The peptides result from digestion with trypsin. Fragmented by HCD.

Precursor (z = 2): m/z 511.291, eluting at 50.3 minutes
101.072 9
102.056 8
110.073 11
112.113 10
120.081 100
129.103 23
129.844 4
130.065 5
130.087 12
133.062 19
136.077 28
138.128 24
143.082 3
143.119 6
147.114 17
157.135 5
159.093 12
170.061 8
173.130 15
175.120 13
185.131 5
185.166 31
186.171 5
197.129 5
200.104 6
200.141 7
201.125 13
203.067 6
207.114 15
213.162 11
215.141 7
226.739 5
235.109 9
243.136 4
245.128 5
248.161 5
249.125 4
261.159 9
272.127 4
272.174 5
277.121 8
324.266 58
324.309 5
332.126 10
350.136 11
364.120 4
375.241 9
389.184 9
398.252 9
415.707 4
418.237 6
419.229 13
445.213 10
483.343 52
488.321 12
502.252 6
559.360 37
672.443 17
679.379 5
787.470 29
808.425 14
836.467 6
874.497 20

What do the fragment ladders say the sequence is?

The neutral mass is 1020.567 Da for the 2+ precursor at m/z 511.291.

y series read C-terminus first; origin at water plus a proton (19.018):
y1 175.120: +156.102 = R
y3 375.241: +200.121 = a gap that could be L/I + S, or T + V
y4 488.321: +113.080 = L/I
y5 559.360: +71.039 = A
y6 672.443: +113.083 = L/I
y7 787.470: +115.027 = D
y8 874.497: +87.027 = S
Taking the last y ion from MH+ leaves 147.08 = F

Starting from a proton (1.007), the b series reads from the N-terminus:
b2 235.109: +234.102 = a gap that could be A + Y, or F + S, or H + P
b3 350.136: +115.027 = D

What the steps support is FSDLAL[200.121 Da]R; they leave the rest open. L stands for leucine or isoleucine, which have the same mass.

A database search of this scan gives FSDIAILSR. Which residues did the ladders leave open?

200.121: LS, 200.116 by calculation
Total: 1020.560 Da calculated, 1020.567 Da from the precursor.

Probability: 0.99
Peaks accounted for:
- 120.081: F immonium
- 559.360: y5
- 787.470: y7
- 874.497: y8
- 672.443: y6
- 207.114: a2
- 175.120: y1
- 488.321: y4
- 350.136: b3
- 445.213: b4-H2O
- 332.126: b3-H2O
- 375.241: y3
- 235.109: b2
- 245.128: y2-NH3